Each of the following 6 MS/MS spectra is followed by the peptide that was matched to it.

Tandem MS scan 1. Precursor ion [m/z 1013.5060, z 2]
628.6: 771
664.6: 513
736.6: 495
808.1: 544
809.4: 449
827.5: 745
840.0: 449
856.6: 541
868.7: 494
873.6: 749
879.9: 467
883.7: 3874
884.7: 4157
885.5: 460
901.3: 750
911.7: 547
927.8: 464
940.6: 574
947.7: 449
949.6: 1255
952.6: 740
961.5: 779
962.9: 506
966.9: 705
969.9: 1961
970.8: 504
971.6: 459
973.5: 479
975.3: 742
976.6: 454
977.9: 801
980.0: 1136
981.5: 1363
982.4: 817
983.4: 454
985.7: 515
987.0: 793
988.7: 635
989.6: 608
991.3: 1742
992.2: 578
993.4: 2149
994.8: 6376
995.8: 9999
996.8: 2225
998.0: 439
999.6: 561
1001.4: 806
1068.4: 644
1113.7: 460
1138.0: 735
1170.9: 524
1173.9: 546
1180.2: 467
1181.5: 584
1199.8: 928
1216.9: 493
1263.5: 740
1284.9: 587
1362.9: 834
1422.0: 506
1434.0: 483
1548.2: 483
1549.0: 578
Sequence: HELVNAYTELNNPVEQR
Confidence: 90%
Other candidates: n/a
Modifications: none; Backbone bonds with an ion: 7 of 16; Residues whose order the peaks leave open: H1-N5, T8-E9, P13-R17
Fragment matches:
628.6: 771 "y5"
664.6: 513 "b6"
736.6: 495 "unassigned"
808.1: 544 "unassigned"
809.4: 449 "unassigned"
827.5: 745 "unassigned"
840.0: 449 "unassigned"
856.6: 541 "y7"
868.7: 494 "unassigned"
873.6: 749 "unassigned"
879.9: 467 "unassigned"
883.7: 3874 "unassigned"
884.7: 4157 "unassigned"
885.5: 460 "unassigned"
901.3: 750 "unassigned"
911.7: 547 "b8-NH3"
927.8: 464 "unassigned"
940.6: 574 "unassigned"
947.7: 449 "unassigned"
949.6: 1255 "unassigned"
952.6: 740 "y8-NH3"
961.5: 779 "unassigned"
962.9: 506 "unassigned"
966.9: 705 "unassigned"
969.9: 1961 "y8"
970.8: 504 "y8 M+1"
971.6: 459 "unassigned"
973.5: 479 "unassigned"
975.3: 742 "unassigned"
976.6: 454 "unassigned"
977.9: 801 "unassigned"
980.0: 1136 "unassigned"
981.5: 1363 "unassigned"
982.4: 817 "unassigned"
983.4: 454 "unassigned"
985.7: 515 "unassigned"
987.0: 793 "unassigned"
988.7: 635 "unassigned"
989.6: 608 "unassigned"
991.3: 1742 "unassigned"
992.2: 578 "unassigned"
993.4: 2149 "unassigned"
994.8: 6376 "unassigned"
995.8: 9999 "unassigned"
996.8: 2225 "unassigned"
998.0: 439 "unassigned"
999.6: 561 "unassigned"
1001.4: 806 "unassigned"
1068.4: 644 "unassigned"
1113.7: 460 "unassigned"
1138.0: 735 "unassigned"
1170.9: 524 "b10"
1173.9: 546 "unassigned"
1180.2: 467 "unassigned"
1181.5: 584 "unassigned"
1199.8: 928 "y10"
1216.9: 493 "unassigned"
1263.5: 740 "unassigned"
1284.9: 587 "b11"
1362.9: 834 "y11"
1422.0: 506 "unassigned"
1434.0: 483 "y12"
1548.2: 483 "unassigned"
1549.0: 578 "unassigned"

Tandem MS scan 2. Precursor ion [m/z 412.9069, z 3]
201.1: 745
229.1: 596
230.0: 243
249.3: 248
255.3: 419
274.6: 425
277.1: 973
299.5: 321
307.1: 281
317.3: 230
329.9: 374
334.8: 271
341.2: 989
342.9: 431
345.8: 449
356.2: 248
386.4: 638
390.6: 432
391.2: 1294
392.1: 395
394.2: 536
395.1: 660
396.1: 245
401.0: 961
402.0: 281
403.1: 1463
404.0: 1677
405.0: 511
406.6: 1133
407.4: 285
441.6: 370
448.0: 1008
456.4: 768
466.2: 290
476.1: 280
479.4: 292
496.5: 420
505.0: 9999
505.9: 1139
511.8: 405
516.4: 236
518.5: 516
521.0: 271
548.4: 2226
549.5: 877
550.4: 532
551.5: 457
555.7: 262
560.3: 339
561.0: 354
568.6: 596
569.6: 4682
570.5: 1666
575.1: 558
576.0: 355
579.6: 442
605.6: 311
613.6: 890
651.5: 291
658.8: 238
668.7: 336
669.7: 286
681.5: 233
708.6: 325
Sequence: VENILVIGHSR
Confidence: 95%
Other candidates: n/a
Modifications: none; Backbone bonds with an ion: 2 of 10; Residues whose order the peaks leave open: V1-E2, I4-R11
Fragment matches:
201.1: 745 "unassigned"
229.1: 596 "unassigned"
230.0: 243 "unassigned"
249.3: 248 "unassigned"
255.3: 419 "unassigned"
274.6: 425 "unassigned"
277.1: 973 "unassigned"
299.5: 321 "unassigned"
307.1: 281 "unassigned"
317.3: 230 "unassigned"
329.9: 374 "unassigned"
334.8: 271 "unassigned"
341.2: 989 "unassigned"
342.9: 431 "unassigned"
345.8: 449 "unassigned"
356.2: 248 "unassigned"
386.4: 638 "unassigned"
390.6: 432 "unassigned"
391.2: 1294 "y7++ or b7++"
392.1: 395 "unassigned"
394.2: 536 "unassigned"
395.1: 660 "unassigned"
396.1: 245 "unassigned"
401.0: 961 "unassigned"
402.0: 281 "unassigned"
403.1: 1463 "unassigned"
404.0: 1677 "unassigned"
405.0: 511 "unassigned"
406.6: 1133 "unassigned"
407.4: 285 "unassigned"
441.6: 370 "unassigned"
448.0: 1008 "y8++"
456.4: 768 "unassigned"
466.2: 290 "unassigned"
476.1: 280 "unassigned"
479.4: 292 "unassigned"
496.5: 420 "unassigned"
505.0: 9999 "y9++"
505.9: 1139 "unassigned"
511.8: 405 "unassigned"
516.4: 236 "unassigned"
518.5: 516 "unassigned"
521.0: 271 "unassigned"
548.4: 2226 "unassigned"
549.5: 877 "unassigned"
550.4: 532 "unassigned"
551.5: 457 "unassigned"
555.7: 262 "unassigned"
560.3: 339 "unassigned"
561.0: 354 "unassigned"
568.6: 596 "unassigned"
569.6: 4682 "unassigned"
570.5: 1666 "unassigned"
575.1: 558 "unassigned"
576.0: 355 "unassigned"
579.6: 442 "unassigned"
605.6: 311 "unassigned"
613.6: 890 "unassigned"
651.5: 291 "unassigned"
658.8: 238 "unassigned"
668.7: 336 "unassigned"
669.7: 286 "unassigned"
681.5: 233 "unassigned"
708.6: 325 "unassigned"

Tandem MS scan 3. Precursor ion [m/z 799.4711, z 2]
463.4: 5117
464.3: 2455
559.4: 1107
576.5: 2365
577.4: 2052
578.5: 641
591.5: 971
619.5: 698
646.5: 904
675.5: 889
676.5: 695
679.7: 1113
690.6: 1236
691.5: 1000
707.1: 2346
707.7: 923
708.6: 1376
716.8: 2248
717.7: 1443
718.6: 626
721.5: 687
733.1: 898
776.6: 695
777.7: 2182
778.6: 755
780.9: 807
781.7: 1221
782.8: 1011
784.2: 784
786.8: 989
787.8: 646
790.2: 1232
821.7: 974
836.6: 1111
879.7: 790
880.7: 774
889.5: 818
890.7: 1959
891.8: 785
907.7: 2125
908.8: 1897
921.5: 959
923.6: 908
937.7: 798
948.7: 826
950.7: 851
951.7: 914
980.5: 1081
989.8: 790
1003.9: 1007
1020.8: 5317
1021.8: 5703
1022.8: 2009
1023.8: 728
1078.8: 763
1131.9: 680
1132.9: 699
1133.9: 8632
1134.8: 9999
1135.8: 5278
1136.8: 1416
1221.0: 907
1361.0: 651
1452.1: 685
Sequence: ANPLAQILSVAM[Oxidation]LLK
Confidence: 99%
Other candidates: n/a
Modifications: oxidation on M12; Backbone bonds with an ion: 9 of 14; Residues whose order the peaks leave open: A1-N2, P3-A5, M12-L14
Fragment matches:
463.4: 5117 "unassigned"
464.3: 2455 "unassigned"
559.4: 1107 "unassigned"
576.5: 2365 "unassigned"
577.4: 2052 "unassigned"
578.5: 641 "unassigned"
591.5: 971 "y5"
619.5: 698 "unassigned"
646.5: 904 "unassigned"
675.5: 889 "unassigned"
676.5: 695 "unassigned"
679.7: 1113 "unassigned"
690.6: 1236 "y6"
691.5: 1000 "unassigned"
707.1: 2346 "y13++"
707.7: 923 "unassigned"
708.6: 1376 "b7"
716.8: 2248 "unassigned"
717.7: 1443 "unassigned"
718.6: 626 "unassigned"
721.5: 687 "unassigned"
733.1: 898 "unassigned"
776.6: 695 "unassigned"
777.7: 2182 "y7"
778.6: 755 "y7 M+1"
780.9: 807 "unassigned"
781.7: 1221 "unassigned"
782.8: 1011 "unassigned"
784.2: 784 "unassigned"
786.8: 989 "unassigned"
787.8: 646 "unassigned"
790.2: 1232 "unassigned"
821.7: 974 "b8"
836.6: 1111 "unassigned"
879.7: 790 "unassigned"
880.7: 774 "unassigned"
889.5: 818 "unassigned"
890.7: 1959 "y8"
891.8: 785 "y8 M+1"
907.7: 2125 "unassigned"
908.8: 1897 "unassigned"
921.5: 959 "unassigned"
923.6: 908 "unassigned"
937.7: 798 "unassigned"
948.7: 826 "unassigned"
950.7: 851 "unassigned"
951.7: 914 "unassigned"
980.5: 1081 "unassigned"
989.8: 790 "b10-H2O"
1003.9: 1007 "y9"
1020.8: 5317 "unassigned"
1021.8: 5703 "unassigned"
1022.8: 2009 "unassigned"
1023.8: 728 "unassigned"
1078.8: 763 "b11"
1131.9: 680 "y10"
1132.9: 699 "unassigned"
1133.9: 8632 "unassigned"
1134.8: 9999 "unassigned"
1135.8: 5278 "unassigned"
1136.8: 1416 "unassigned"
1221.0: 907 "unassigned"
1361.0: 651 "unassigned"
1452.1: 685 "b14"

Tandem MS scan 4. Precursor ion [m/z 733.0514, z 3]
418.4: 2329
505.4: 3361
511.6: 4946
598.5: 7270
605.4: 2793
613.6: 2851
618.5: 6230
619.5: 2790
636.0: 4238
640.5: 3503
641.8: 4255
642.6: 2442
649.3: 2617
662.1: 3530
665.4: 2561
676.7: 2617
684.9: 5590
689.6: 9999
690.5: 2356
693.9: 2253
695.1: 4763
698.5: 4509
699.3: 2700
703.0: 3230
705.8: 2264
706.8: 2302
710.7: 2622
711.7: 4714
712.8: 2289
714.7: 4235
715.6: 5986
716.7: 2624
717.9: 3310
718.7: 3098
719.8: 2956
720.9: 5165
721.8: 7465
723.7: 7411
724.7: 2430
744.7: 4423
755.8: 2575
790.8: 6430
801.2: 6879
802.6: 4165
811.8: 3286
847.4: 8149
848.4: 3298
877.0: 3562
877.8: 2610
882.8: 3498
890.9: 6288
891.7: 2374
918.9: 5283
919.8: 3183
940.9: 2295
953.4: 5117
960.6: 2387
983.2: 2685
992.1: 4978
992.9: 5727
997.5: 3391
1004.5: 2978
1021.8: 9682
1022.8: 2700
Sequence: DVFNEKPPPEELLAISDVGK
Confidence: 99%
Other candidates: n/a
Modifications: none; Backbone bonds with an ion: 11 of 19; Residues whose order the peaks leave open: D1-V2, N4-E5, K6-P7, P9-E11, L13-A14, D17-V18, G19-K20
Fragment matches:
418.4: 2329 "y4"
505.4: 3361 "y5"
511.6: 4946 "unassigned"
598.5: 7270 "unassigned"
605.4: 2793 "b5"
613.6: 2851 "unassigned"
618.5: 6230 "y6"
619.5: 2790 "y6 M+1"
636.0: 4238 "y12++"
640.5: 3503 "unassigned"
641.8: 4255 "b11++"
642.6: 2442 "unassigned"
649.3: 2617 "unassigned"
662.1: 3530 "unassigned"
665.4: 2561 "unassigned"
676.7: 2617 "unassigned"
684.9: 5590 "y13++"
689.6: 9999 "unassigned"
690.5: 2356 "unassigned"
693.9: 2253 "unassigned"
695.1: 4763 "unassigned"
698.5: 4509 "b12++"
699.3: 2700 "unassigned"
703.0: 3230 "unassigned"
705.8: 2264 "unassigned"
706.8: 2302 "unassigned"
710.7: 2622 "unassigned"
711.7: 4714 "unassigned"
712.8: 2289 "unassigned"
714.7: 4235 "unassigned"
715.6: 5986 "unassigned"
716.7: 2624 "unassigned"
717.9: 3310 "unassigned"
718.7: 3098 "unassigned"
719.8: 2956 "unassigned"
720.9: 5165 "unassigned"
721.8: 7465 "unassigned"
723.7: 7411 "unassigned"
724.7: 2430 "unassigned"
744.7: 4423 "unassigned"
755.8: 2575 "unassigned"
790.8: 6430 "b14++"
801.2: 6879 "unassigned"
802.6: 4165 "y8"
811.8: 3286 "unassigned"
847.4: 8149 "b15++"
848.4: 3298 "unassigned"
877.0: 3562 "unassigned"
877.8: 2610 "unassigned"
882.8: 3498 "unassigned"
890.9: 6288 "unassigned"
891.7: 2374 "unassigned"
918.9: 5283 "y17++"
919.8: 3183 "unassigned"
940.9: 2295 "unassigned"
953.4: 5117 "unassigned"
960.6: 2387 "unassigned"
983.2: 2685 "y18-H2O++"
992.1: 4978 "y18++"
992.9: 5727 "unassigned"
997.5: 3391 "b18++"
1004.5: 2978 "unassigned"
1021.8: 9682 "unassigned"
1022.8: 2700 "unassigned"

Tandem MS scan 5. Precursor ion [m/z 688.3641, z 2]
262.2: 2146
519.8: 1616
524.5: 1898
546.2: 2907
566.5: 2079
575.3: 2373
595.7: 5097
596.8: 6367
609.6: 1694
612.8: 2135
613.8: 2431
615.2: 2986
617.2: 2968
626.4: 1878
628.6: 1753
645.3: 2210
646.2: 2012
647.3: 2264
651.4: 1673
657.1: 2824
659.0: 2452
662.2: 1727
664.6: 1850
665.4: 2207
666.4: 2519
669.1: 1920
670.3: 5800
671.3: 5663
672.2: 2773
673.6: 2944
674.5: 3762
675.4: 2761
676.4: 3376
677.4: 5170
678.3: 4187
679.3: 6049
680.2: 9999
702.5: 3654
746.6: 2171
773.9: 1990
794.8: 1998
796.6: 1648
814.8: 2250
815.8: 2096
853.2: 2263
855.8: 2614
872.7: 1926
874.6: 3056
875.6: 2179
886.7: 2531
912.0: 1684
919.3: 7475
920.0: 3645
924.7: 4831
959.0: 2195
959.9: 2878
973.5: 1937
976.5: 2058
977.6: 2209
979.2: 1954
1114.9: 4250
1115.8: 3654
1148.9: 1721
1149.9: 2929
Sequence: KVEFGLPDLDSR
Confidence: 98%
Other candidates: n/a
Modifications: none; Backbone bonds with an ion: 4 of 11; Residues whose order the peaks leave open: K1-F4, G5-L6, P7-D8, L9-D10, S11-R12
Fragment matches:
262.2: 2146 "y2"
519.8: 1616 "unassigned"
524.5: 1898 "unassigned"
546.2: 2907 "unassigned"
566.5: 2079 "unassigned"
575.3: 2373 "unassigned"
595.7: 5097 "unassigned"
596.8: 6367 "unassigned"
609.6: 1694 "unassigned"
612.8: 2135 "unassigned"
613.8: 2431 "unassigned"
615.2: 2986 "unassigned"
617.2: 2968 "unassigned"
626.4: 1878 "unassigned"
628.6: 1753 "unassigned"
645.3: 2210 "unassigned"
646.2: 2012 "unassigned"
647.3: 2264 "unassigned"
651.4: 1673 "unassigned"
657.1: 2824 "unassigned"
659.0: 2452 "unassigned"
662.2: 1727 "unassigned"
664.6: 1850 "unassigned"
665.4: 2207 "unassigned"
666.4: 2519 "unassigned"
669.1: 1920 "unassigned"
670.3: 5800 "unassigned"
671.3: 5663 "unassigned"
672.2: 2773 "unassigned"
673.6: 2944 "unassigned"
674.5: 3762 "b6"
675.4: 2761 "unassigned"
676.4: 3376 "unassigned"
677.4: 5170 "unassigned"
678.3: 4187 "unassigned"
679.3: 6049 "precursor-H2O++"
680.2: 9999 "unassigned"
702.5: 3654 "y6"
746.6: 2171 "unassigned"
773.9: 1990 "unassigned"
794.8: 1998 "unassigned"
796.6: 1648 "unassigned"
814.8: 2250 "unassigned"
815.8: 2096 "unassigned"
853.2: 2263 "unassigned"
855.8: 2614 "unassigned"
872.7: 1926 "y8"
874.6: 3056 "unassigned"
875.6: 2179 "unassigned"
886.7: 2531 "b8"
912.0: 1684 "unassigned"
919.3: 7475 "unassigned"
920.0: 3645 "unassigned"
924.7: 4831 "unassigned"
959.0: 2195 "unassigned"
959.9: 2878 "unassigned"
973.5: 1937 "unassigned"
976.5: 2058 "unassigned"
977.6: 2209 "unassigned"
979.2: 1954 "unassigned"
1114.9: 4250 "b10"
1115.8: 3654 "b10 M+1"
1148.9: 1721 "unassigned"
1149.9: 2929 "unassigned"

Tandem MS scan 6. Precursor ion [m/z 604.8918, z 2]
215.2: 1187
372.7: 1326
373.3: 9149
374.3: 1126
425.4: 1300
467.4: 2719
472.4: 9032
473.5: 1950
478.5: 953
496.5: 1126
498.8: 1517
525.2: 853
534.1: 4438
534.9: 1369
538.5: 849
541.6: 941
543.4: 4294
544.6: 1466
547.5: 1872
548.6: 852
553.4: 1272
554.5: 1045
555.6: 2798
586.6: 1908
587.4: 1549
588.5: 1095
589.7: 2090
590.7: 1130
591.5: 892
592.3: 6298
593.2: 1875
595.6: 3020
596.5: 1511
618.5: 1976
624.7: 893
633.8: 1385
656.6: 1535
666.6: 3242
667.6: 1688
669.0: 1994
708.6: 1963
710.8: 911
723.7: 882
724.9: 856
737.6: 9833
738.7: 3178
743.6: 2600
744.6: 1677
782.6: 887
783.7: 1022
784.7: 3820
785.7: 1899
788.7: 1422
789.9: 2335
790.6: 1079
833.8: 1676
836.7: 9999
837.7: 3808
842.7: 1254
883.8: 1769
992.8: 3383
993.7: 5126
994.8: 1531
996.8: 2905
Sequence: VILVQIAVPTR
Confidence: 99%
Other candidates: n/a
Modifications: none; Backbone bonds with an ion: 8 of 10; Residues whose order the peaks leave open: P9-R11
Fragment matches:
215.2: 1187 "unassigned"
372.7: 1326 "unassigned"
373.3: 9149 "y3"
374.3: 1126 "y3 M+1"
425.4: 1300 "b4"
467.4: 2719 "unassigned"
472.4: 9032 "y4"
473.5: 1950 "y4 M+1"
478.5: 953 "unassigned"
496.5: 1126 "unassigned"
498.8: 1517 "unassigned"
525.2: 853 "unassigned"
534.1: 4438 "unassigned"
534.9: 1369 "unassigned"
538.5: 849 "unassigned"
541.6: 941 "unassigned"
543.4: 4294 "y5"
544.6: 1466 "y5 M+1"
547.5: 1872 "unassigned"
548.6: 852 "unassigned"
553.4: 1272 "b5"
554.5: 1045 "unassigned"
555.6: 2798 "y10++"
586.6: 1908 "unassigned"
587.4: 1549 "unassigned"
588.5: 1095 "unassigned"
589.7: 2090 "unassigned"
590.7: 1130 "unassigned"
591.5: 892 "unassigned"
592.3: 6298 "unassigned"
593.2: 1875 "unassigned"
595.6: 3020 "unassigned"
596.5: 1511 "unassigned"
618.5: 1976 "unassigned"
624.7: 893 "unassigned"
633.8: 1385 "unassigned"
656.6: 1535 "y6"
666.6: 3242 "b6"
667.6: 1688 "b6 M+1"
669.0: 1994 "unassigned"
708.6: 1963 "unassigned"
710.8: 911 "unassigned"
723.7: 882 "unassigned"
724.9: 856 "unassigned"
737.6: 9833 "b7"
738.7: 3178 "b7 M+1"
743.6: 2600 "unassigned"
744.6: 1677 "unassigned"
782.6: 887 "unassigned"
783.7: 1022 "unassigned"
784.7: 3820 "y7"
785.7: 1899 "y7 M+1"
788.7: 1422 "unassigned"
789.9: 2335 "unassigned"
790.6: 1079 "unassigned"
833.8: 1676 "unassigned"
836.7: 9999 "b8"
837.7: 3808 "b8 M+1"
842.7: 1254 "unassigned"
883.8: 1769 "y8"
992.8: 3383 "unassigned"
993.7: 5126 "unassigned"
994.8: 1531 "unassigned"
996.8: 2905 "y9"

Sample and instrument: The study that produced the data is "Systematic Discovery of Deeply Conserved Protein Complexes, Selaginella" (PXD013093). The biological source of the sample is Selaginella moellendorffii. Native extract in Tris/NaCl/NP40 buffer; SEC or triple-column ion exchange (PolyWax, PolyWax, PolyCAT) HPLC fractionation; SP3 or ultrafiltration buffer exchange, reduction/alkylation, trypsin digest, C18 desalting; 75 min data-dependent LC-MS/MS on Orbitrap Fusion/Lumos. Peptides were produced with trypsin as the protease. MS/MS acquired on Orbitrap Fusion Lumos. Fragments were measured at unit resolution, so match them within 0.5 m/z.